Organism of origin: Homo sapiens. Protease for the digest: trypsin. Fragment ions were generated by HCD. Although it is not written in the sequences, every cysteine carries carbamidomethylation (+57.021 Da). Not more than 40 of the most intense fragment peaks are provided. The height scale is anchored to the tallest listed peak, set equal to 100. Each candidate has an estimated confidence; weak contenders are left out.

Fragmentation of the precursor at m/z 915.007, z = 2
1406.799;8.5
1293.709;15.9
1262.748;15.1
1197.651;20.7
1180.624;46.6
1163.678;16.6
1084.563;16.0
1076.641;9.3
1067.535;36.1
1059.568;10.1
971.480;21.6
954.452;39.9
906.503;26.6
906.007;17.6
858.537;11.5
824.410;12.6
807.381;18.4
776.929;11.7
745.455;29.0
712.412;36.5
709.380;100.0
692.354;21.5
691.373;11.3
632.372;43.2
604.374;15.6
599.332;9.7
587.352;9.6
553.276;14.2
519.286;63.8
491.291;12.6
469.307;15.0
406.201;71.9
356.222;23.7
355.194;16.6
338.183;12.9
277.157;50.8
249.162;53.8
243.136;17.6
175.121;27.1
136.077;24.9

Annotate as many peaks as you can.
175.121  y1
338.183  y2
709.380  y5
824.410  y6
971.480  y7
1084.563  y8
1197.651  y9
599.332  y9^2
712.412  y11^2
776.929  y12^2
277.157  b2
406.201  b3
519.286  b4
632.372  b5
745.455  b6
858.537  b7
691.373  y5-18
692.354  y5-17
807.381  y6-17
954.452  y7-17
1067.535  y8-17
1180.624  y9-17
1293.709  y10-17
1406.799  y11-17
249.162  a2
491.291  a4
604.374  a5
906.007  parent-18^2
906.503  parent-17^2
243.136  int. LE
356.222  int. LEL
469.307  int. LELI
136.077  imm. Y

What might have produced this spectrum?
1) YLELILLFDQSRYR: 99%

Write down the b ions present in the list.
b2, b3, b4, b5, b6 and b7.

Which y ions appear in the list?
y1, y2, y5, y6, y7, y8, y9, y11 and y12.

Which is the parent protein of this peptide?
Disintegrin and metalloproteinase domain-containing protein 30 (ADAM30, Q9UKF2), residues 204 to 217.